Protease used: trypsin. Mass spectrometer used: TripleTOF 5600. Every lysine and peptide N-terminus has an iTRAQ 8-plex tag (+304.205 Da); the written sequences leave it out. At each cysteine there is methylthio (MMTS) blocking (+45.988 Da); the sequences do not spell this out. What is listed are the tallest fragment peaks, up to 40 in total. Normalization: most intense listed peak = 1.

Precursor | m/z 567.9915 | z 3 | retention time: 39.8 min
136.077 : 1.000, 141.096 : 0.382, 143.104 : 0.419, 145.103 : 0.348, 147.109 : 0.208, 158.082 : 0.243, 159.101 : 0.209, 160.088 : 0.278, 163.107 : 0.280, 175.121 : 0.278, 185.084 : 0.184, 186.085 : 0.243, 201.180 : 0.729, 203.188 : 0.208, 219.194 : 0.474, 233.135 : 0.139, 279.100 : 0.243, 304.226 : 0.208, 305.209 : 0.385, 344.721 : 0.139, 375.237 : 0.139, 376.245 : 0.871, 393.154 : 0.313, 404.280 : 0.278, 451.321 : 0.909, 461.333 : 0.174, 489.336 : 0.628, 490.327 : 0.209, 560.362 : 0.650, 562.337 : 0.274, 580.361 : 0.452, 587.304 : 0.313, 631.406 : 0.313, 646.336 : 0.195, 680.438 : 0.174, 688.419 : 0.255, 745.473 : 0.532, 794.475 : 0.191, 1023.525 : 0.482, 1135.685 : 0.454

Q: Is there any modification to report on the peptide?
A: The answer is no.

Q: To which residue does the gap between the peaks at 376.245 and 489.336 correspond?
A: Measured gap 113.091 versus residue mass 113.084: a match to leucine or isoleucine (L/I).

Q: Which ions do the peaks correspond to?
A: y1 451.321, y2 580.361, b1 376.245, b2 489.336, b3 560.362, b4 631.406, b5 688.419, b8 1023.525, y2-H2O 562.337, a2 461.333, internal AGG 186.085, immonium Y 136.077, intact tag 305.209

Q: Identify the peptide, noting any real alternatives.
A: ALAAGGYDVEK
Match confidence: near certain

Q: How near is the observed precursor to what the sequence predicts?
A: Since the calculated m/z is 567.9926, the error works out to -1.9 ppm.

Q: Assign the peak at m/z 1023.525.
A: Peak m/z 1023.525 -> b8: the first 8 residues (ALAAGGYD), charge 1+.

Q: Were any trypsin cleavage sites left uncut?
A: Missed sites: 0.

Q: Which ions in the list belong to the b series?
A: b1, b2, b3, b4, b5 and b8.